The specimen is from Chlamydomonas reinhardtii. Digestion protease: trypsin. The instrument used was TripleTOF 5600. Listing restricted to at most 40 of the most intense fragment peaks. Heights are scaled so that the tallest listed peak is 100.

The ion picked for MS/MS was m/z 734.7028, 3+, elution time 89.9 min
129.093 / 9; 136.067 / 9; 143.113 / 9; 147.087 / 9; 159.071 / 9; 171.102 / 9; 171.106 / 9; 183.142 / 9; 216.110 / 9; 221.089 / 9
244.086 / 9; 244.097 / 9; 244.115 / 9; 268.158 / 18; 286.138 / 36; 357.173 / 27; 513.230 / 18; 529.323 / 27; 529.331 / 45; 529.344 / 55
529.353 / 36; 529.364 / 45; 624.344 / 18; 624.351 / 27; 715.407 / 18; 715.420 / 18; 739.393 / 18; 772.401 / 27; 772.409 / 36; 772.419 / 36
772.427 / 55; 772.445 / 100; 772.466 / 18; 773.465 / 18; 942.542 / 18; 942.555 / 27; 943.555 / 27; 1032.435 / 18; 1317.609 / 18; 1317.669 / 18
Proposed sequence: GDLAGDYGWDPLGLGADPTALK (90%)
Mods: none
Error: +10.2 ppm
Intensity explained: 19%
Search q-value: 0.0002
Protein match: Chlorophyll a-b binding protein, chloroplastic (LhcI-3, Q75VY8)
Protein's organism: Chlamydomonas reinhardtii
Measured neutral mass: 2201.087 Da
Residues whose order the peaks leave open: G1-L3, G5-L12, G13-L14, A16-D17, P18-K22
Fragment assignments:
y5	529.331
y7	715.407
y8	772.419
y10	942.542
b3	286.138
b4	357.173